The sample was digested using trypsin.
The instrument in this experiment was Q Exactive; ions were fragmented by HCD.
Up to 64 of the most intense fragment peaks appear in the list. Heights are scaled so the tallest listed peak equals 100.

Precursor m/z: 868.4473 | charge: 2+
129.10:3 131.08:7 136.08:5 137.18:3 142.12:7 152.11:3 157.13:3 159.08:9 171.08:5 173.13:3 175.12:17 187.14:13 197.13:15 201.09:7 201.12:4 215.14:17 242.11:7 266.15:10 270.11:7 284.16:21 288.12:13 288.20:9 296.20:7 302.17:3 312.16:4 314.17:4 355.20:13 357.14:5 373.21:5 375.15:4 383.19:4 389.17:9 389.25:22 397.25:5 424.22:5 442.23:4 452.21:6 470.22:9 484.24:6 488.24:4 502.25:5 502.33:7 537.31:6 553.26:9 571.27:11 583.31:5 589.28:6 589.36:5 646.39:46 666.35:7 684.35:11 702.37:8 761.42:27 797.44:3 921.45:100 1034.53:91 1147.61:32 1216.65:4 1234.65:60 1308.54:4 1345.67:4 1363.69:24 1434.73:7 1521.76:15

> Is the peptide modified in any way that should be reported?
Yes, this peptide has carbamidomethylation on C9.

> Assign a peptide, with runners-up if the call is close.
LTSAESLLC[Carbamidomethyl]DGSITLR
Confidence: 0.99

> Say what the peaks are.
131.08 -> int SA-CO | 159.08 -> int SA | 173.13 -> int SL-CO | 175.12 -> y1 | 187.14 -> a2 | 197.13 -> b2-H2O | 201.09 -> int AE | 201.12 -> int SL | 215.14 -> b2 | 270.11 -> int SAE-H2O | 284.16 -> b3-H2O | 288.12 -> int SAE | 288.20 -> y2 | 302.17 -> b3 | 355.20 -> b4-H2O | 373.21 -> b4 | 375.15 -> int SAES | 389.17 -> int TSAE | 389.25 -> y3 | 484.24 -> b5-H2O | 502.25 -> b5 | 502.33 -> y4 | 571.27 -> b6-H2O | 589.28 -> b6 | 589.36 -> y5 | 646.39 -> y6 | 684.35 -> b7-H2O | 702.37 -> b7 | 761.42 -> y7 | 797.44 -> b8-H2O | 921.45 -> y8 | 1034.53 -> y9 | 1147.61 -> y10 | 1216.65 -> y11-H2O | 1234.65 -> y11 | 1345.67 -> y12-H2O | 1363.69 -> y12 | 1434.73 -> y13 | 1521.76 -> y14

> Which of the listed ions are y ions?
y1, y2, y3, y4, y5, y6, y7, y8, y9, y10, y11, y12, y13 and y14.

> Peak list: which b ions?
b2, b3, b4, b5, b6 and b7.

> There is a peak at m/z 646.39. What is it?
You are looking at y6 at m/z 646.39, which corresponds to the last 6 residues (GSITLR), charge 1+.

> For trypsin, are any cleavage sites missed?
Zero.